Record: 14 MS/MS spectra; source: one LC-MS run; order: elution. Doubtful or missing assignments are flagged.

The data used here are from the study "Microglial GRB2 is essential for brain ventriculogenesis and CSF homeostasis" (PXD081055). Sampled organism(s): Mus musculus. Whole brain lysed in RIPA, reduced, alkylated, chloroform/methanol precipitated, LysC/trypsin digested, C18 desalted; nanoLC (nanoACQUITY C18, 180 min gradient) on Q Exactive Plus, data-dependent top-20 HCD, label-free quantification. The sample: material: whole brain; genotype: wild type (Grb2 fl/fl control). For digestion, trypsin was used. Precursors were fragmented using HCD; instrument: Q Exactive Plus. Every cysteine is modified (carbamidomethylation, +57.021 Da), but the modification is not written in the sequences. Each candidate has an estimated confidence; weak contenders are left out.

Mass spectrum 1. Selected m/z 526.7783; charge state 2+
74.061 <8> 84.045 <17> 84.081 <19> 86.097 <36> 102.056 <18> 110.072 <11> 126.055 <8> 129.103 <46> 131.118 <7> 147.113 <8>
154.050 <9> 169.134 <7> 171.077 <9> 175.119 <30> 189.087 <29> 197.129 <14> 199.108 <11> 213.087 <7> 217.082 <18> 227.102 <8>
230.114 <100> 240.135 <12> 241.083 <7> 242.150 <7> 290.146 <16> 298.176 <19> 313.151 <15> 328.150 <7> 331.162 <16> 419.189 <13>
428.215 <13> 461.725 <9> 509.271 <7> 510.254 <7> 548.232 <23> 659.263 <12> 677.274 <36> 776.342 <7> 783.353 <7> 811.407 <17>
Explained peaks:
84.05	imm. E-H2O
86.10	imm. L/I
102.06	imm. E
110.07	imm. H
175.12	y1
242.15	b2
461.73	y7-NH3²⁺
811.41	y6
Peptide call: IQELEHQR, good
Modified residues: none
Apparently also in the isolation window: SEEKPETVEEEDR (3+, m/z 526.24): b2 217.08, y2 290.15, y3 419.19, y4 548.23, y5 677.27, y6 776.34

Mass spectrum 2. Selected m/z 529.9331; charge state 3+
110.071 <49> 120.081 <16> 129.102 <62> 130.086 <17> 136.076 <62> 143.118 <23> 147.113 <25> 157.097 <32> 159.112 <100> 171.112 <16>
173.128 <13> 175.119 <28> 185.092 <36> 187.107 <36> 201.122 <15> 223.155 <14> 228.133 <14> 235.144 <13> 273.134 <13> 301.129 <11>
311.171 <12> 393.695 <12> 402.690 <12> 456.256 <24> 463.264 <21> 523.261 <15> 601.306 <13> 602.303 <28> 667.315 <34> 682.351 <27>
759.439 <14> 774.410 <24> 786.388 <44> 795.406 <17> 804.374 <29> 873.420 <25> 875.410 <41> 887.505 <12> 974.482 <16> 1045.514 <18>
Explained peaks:
110.07	imm. H
129.10	internal GV-CO
136.08	imm. Y
143.12	internal VA-CO
157.10	internal GV
159.11	a2
171.11	internal VA
175.12	y1
187.11	b2
228.13	internal AGV
402.69	y7²⁺
523.26	y10²⁺
601.31	y12²⁺
667.32	y6
804.37	y7
875.41	y8
974.48	y9
1045.51	y10
Peptide call: SVEAGVAVAHGTYGNR, firm
Modified residues: none

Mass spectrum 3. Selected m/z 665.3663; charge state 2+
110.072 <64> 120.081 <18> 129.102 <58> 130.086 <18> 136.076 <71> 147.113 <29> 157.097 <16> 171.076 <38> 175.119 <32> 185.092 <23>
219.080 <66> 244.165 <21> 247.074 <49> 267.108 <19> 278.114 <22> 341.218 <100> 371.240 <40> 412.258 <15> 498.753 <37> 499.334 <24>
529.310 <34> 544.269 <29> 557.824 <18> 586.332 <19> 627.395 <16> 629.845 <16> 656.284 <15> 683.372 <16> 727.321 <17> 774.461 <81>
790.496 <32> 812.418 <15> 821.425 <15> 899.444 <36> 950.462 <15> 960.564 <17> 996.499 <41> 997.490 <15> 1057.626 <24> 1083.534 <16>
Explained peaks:
120.08	imm. F
175.12	y1
371.24	y3
499.33	y4
529.31	y9²⁺
557.82	y10²⁺
586.33	y11²⁺
627.40	y5
629.85	y12²⁺
774.46	y6
960.56	y8
1057.63	y9
Peptide call: ASGGPSVFQKPVR, firm
Modified residues: none
Apparently also in the isolation window: DMSPSEGDVAPPK (2+, m/z 665.31): y1 147.11, y2 244.17, b2 247.07, y3 341.22, y4 412.26, y7 683.37, y8 812.42, y9 899.44, y10 996.50, y11 1083.53

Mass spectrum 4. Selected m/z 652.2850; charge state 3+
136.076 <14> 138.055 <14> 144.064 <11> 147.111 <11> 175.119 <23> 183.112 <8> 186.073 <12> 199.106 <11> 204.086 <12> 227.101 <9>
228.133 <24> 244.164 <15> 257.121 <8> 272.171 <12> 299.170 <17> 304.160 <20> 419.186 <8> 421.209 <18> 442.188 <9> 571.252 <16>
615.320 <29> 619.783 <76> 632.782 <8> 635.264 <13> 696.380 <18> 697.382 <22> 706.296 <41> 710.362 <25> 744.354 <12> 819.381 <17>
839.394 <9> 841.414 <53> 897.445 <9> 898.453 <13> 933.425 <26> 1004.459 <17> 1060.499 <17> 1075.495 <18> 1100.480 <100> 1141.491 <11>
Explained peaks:
175.12	y1
571.25	y10²⁺
619.78	y11²⁺
744.35	y14-H2O²⁺
1141.49	b11
Peptide call: DSSCVPAPPTEDHCGVAR, tentative

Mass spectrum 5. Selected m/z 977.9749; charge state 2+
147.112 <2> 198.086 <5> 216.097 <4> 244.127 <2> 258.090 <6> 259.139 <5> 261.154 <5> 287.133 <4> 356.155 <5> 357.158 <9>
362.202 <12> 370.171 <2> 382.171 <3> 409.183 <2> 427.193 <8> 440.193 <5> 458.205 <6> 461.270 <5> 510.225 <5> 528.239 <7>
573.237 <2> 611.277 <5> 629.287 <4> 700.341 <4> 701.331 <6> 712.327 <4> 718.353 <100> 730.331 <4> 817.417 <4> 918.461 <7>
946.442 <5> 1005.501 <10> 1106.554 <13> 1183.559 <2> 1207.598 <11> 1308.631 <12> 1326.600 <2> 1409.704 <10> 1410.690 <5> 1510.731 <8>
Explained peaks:
147.11	y1
198.09	b3-H2O
216.10	b3
244.13	y2-NH3
258.09	internal PC
259.14	a4
261.15	y2
287.13	b4
356.16	b5-H2O
357.16	internal VPC
362.20	y3
427.19	b6-H2O
458.21	internal TVPC
461.27	y4
528.24	b7-H2O
629.29	b8-H2O
700.34	y6-H2O
701.33	y6-NH3
718.35	y6
730.33	b9-H2O
817.42	y7
918.46	y8
1005.50	y9
1106.55	y10
1207.60	y11
1308.63	y12
1409.70	y13
1510.73	y14
Peptide call: GTGASATTTTTSTVPCVTNK, firm
Modified residues: only the fixed ones

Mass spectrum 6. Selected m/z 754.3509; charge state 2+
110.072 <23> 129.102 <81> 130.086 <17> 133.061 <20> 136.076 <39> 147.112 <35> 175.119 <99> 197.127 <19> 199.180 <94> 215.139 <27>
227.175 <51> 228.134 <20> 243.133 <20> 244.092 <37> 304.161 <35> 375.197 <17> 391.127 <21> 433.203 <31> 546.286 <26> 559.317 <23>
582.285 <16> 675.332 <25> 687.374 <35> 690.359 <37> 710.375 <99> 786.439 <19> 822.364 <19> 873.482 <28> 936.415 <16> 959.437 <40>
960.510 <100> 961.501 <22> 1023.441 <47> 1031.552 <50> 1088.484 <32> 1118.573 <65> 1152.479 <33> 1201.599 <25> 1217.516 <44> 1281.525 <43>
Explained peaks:
175.12	y1
199.18	a2
227.18	b2
304.16	y2
391.13	internal NM(+15.99)E
433.20	y3
546.29	y4
675.33	y5
822.36	y6
936.42	y7
959.44	y8-CH4SO
1023.44	y8
1088.48	y9-CH4SO
1152.48	y9
1281.53	y10
Peptide call: LLEESNM(+15.99)ELEER, firm
Modified residues: oxidation on M7

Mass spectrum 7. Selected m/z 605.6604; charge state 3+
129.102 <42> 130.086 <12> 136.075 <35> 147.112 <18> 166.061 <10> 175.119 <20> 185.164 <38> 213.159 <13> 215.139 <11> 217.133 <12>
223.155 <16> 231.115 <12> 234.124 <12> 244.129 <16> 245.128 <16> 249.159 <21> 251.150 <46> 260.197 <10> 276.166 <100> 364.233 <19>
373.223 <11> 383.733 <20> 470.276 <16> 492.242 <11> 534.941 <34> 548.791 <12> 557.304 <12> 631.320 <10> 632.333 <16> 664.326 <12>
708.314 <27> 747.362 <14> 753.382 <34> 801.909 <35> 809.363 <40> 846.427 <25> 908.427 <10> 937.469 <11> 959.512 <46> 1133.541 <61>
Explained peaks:
175.12	y1
185.16	a2
213.16	b2
217.13	internal PF-CO
245.13	internal PF
276.17	y2
373.22	internal PFK
470.28	internal PPFK
492.24	y4
534.94	y14³⁺
631.32	y11²⁺
708.31	y6
753.38	y13²⁺
801.91	y14²⁺
809.36	y7
908.43	y8
1133.54	y10
Peptide call: LVPPFKPQVTSETDTR, firm
Modified residues: none

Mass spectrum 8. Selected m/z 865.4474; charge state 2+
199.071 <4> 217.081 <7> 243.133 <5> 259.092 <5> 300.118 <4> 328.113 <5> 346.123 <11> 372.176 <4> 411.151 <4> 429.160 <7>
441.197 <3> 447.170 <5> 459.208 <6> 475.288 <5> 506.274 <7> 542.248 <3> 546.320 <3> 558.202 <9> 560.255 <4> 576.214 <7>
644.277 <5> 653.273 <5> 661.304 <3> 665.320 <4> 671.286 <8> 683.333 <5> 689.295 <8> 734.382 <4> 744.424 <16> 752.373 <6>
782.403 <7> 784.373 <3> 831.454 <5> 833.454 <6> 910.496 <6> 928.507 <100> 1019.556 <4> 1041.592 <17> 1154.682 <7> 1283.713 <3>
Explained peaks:
199.07	internal SE-H2O
217.08	internal SE
243.13	internal EL
259.09	internal EE
300.12	b3-H2O
328.11	internal SEE-H2O
346.12	internal SEE
372.18	internal EEL
429.16	b4-H2O
447.17	b4
459.21	internal SEEL
475.29	y4
546.32	y5
558.20	b5-H2O
576.21	b5
661.30	a6
671.29	b6-H2O
689.30	b6
744.42	y7
784.37	b7-H2O
831.45	y8
910.50	y9-H2O
928.51	y9
1041.59	y10
1154.68	y11
1283.71	y12
Peptide call: ETSEELLPSPTATQVK, good
Modified residues: none

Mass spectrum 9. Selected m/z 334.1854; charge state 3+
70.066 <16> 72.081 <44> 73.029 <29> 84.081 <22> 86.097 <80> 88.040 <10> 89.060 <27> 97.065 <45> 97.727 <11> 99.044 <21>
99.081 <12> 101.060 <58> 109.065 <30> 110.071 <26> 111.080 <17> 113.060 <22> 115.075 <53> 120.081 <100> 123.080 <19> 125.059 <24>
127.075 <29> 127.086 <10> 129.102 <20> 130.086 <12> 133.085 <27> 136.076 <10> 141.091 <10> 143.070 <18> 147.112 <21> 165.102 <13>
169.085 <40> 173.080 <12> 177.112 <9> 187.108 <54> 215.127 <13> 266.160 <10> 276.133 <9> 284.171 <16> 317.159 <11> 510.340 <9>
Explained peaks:
84.08	imm. K-NH3
86.10	imm. L/I
110.07	imm. H
129.10	y1-H2O
130.09	y1-NH3
147.11	y1
266.16	y2-H2O
284.17	y2
510.34	y4
Peptide call: SSTSQLIHK, good
Modified residues: none

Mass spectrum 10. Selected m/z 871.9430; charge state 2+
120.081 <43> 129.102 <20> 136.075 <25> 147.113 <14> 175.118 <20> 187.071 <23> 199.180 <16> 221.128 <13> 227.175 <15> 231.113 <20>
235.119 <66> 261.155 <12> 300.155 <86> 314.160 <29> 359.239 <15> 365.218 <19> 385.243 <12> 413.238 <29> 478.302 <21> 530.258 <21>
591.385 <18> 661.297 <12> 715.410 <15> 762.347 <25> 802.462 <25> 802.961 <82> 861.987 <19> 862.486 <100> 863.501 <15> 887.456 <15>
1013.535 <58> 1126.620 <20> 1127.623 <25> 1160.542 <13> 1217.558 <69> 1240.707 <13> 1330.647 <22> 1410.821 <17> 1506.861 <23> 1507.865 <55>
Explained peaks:
129.10	y1-H2O
136.08	imm. Y
147.11	y1
187.07	b2
300.16	b3
385.24	a4
413.24	b4
530.26	y4
661.30	y5
762.35	y6
1160.54	y10
1217.56	y11
1330.65	y12
Peptide call: GEILIGGQNVTMGYYK, firm
Modified residues: none

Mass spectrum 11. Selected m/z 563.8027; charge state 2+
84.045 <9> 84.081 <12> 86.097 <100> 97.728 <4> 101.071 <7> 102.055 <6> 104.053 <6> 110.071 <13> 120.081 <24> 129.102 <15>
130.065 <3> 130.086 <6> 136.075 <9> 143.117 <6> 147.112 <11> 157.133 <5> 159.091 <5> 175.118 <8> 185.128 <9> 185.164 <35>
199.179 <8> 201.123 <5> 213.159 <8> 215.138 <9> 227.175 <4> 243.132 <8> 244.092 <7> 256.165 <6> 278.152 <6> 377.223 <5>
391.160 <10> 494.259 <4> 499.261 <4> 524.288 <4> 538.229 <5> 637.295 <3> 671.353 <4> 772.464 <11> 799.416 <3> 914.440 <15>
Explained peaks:
84.05	imm. Q-NH3
84.08	imm. K-NH3
86.10	imm. L/I
101.07	imm. Q
104.05	imm. M
120.08	imm. F
129.10	y1-H2O
130.09	y1-NH3
147.11	y1
185.16	a2
213.16	b2
244.09	internal DQ
278.15	y2
377.22	y3
391.16	internal DQF
524.29	y4
538.23	internal DQFF
671.35	y5
799.42	y6
914.44	y7
Peptide call: LVDQFFVMK, firm
Modified residues: none

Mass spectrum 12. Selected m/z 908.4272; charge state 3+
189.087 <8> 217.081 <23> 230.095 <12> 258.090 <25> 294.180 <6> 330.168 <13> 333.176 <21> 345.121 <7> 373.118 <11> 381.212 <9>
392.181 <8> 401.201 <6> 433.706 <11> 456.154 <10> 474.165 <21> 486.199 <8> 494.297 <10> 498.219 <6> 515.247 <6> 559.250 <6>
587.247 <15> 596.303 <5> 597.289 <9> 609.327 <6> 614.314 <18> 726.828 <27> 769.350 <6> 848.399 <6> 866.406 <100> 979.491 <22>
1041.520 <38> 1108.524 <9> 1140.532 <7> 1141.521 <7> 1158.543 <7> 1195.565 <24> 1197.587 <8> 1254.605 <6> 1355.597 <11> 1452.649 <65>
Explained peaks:
189.09	a2
217.08	b2
230.10	internal PC-CO
258.09	internal PC
294.18	y2
330.17	b3
345.12	internal PCS
373.12	internal PCD
381.21	y3
401.20	b4
433.71	y7²⁺
474.17	internal PCSE
486.20	internal LPCD
494.30	y4
498.22	b5-NH3
515.25	b5
587.25	internal PCSEL
596.30	b6-H2O
597.29	b6-NH3
609.33	y5
614.31	b6
726.83	y12²⁺
769.35	y6
848.40	y7-H2O
866.41	y7
979.49	y8
1108.52	y9
1140.53	b12-H2O
1141.52	b12-NH3
1158.54	b12
1195.57	y10
1254.61	b13-NH3
1355.60	y11
1452.65	y12
Peptide call: SEIANVQSGANSLPCSELPCDLSFK, firm
Modified residues: only the fixed ones

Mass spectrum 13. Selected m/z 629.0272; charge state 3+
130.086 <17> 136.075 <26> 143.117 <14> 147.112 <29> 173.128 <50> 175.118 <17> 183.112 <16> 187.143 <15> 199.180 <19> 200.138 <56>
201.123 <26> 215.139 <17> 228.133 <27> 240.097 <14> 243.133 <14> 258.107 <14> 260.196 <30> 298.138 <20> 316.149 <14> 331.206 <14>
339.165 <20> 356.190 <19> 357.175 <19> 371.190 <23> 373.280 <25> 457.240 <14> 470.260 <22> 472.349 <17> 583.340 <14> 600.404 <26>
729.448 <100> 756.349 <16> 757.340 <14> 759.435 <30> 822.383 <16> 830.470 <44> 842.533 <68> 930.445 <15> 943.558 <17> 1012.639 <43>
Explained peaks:
130.09	y1-NH3
147.11	y1
187.14	y3²⁺
200.14	a2
215.14	internal IE-CO
228.13	b2
240.10	internal EQ-H2O
243.13	internal IE
258.11	internal EQ
260.20	y2
339.17	b3-NH3
356.19	b3
357.18	internal EQV
371.19	internal IEQ
373.28	y3
457.24	b4
470.26	internal IEQV
472.35	y4
600.40	y5
729.45	y6
756.35	b7-H2O
757.34	b7-NH3
842.53	y7
930.45	b9
1012.64	y9
Peptide call: NLQTSTEVGLIEQVLLK, firm
Modified residues: none

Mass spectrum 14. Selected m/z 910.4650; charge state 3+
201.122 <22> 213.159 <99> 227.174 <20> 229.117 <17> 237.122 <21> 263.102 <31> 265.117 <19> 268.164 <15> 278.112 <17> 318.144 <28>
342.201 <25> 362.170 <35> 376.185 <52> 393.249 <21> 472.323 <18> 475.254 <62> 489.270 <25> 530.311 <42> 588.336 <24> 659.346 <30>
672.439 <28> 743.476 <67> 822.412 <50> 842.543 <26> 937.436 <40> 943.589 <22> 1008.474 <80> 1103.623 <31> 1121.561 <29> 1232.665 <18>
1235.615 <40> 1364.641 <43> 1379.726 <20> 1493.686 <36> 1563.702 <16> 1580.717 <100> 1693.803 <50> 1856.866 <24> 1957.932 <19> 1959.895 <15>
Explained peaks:
201.12	internal LS
213.16	b2
227.17	internal IL
229.12	internal DI
237.12	internal TY-CO
263.10	internal FD
265.12	internal TY
342.20	internal DIL
362.17	internal VFD
376.19	internal FDI
393.25	y3
475.25	b4
489.27	internal FDIL
530.31	y4
588.34	b5
659.35	y5
822.41	y6
937.44	y7
1008.47	y8
1121.56	y9
1364.64	y11
1493.69	y12
1563.70	y13-NH3
1580.72	y13
1693.80	y14
1856.87	y15
Peptide call: IVFDILATYLSEENLADYEHFVK, firm
Modified residues: none